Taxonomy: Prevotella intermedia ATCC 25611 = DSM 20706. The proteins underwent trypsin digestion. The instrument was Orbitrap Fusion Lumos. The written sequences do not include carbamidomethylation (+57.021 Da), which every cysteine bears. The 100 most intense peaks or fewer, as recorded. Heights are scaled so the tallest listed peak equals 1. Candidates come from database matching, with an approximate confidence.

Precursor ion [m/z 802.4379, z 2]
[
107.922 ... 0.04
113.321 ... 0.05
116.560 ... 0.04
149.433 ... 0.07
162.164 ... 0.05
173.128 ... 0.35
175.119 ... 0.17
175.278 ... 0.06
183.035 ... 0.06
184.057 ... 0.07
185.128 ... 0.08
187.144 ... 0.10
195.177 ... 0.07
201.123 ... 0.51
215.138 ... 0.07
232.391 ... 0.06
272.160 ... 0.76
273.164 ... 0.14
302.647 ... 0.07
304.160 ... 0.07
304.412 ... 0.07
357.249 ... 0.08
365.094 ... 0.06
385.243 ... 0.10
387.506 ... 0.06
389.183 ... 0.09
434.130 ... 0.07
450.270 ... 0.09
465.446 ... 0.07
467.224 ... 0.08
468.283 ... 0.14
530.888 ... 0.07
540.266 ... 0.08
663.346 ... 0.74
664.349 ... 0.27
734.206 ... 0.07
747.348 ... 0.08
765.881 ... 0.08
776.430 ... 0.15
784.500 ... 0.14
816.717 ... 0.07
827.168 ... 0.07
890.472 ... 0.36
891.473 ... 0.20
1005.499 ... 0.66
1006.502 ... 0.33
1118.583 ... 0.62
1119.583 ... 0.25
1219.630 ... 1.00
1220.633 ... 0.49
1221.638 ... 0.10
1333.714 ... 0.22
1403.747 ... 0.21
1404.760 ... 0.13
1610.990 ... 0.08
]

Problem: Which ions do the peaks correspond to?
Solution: 175.119: y1 +R, 304.160: y2 +E, 467.224: y3 +Y, 663.346: y5 +PV, 776.430: y6 +L, 890.472: y7 +N, 1005.499: y8 +D, 1118.583: y9 +L, 1219.630: y10 +T, 1403.747: y12 +AL, 201.123: b2 +SI, 272.160: b3 +A, 385.243: b4 +L, 468.283: b5-H2O, 173.128: a2, 357.249: a4, 185.128: internal-IA, 187.144: internal-LT-CO, 215.138: internal-LT, 273.164: b3 isotope, 664.349: y5 isotope, 891.473: y7 isotope, 1006.502: y8 isotope, 1119.583: y9 isotope, 1220.633: y10 isotope, 1221.638: y10 2nd isotope, 1404.760: y12 isotope

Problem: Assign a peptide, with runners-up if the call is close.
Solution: SIALTLDNLPVYER [99%]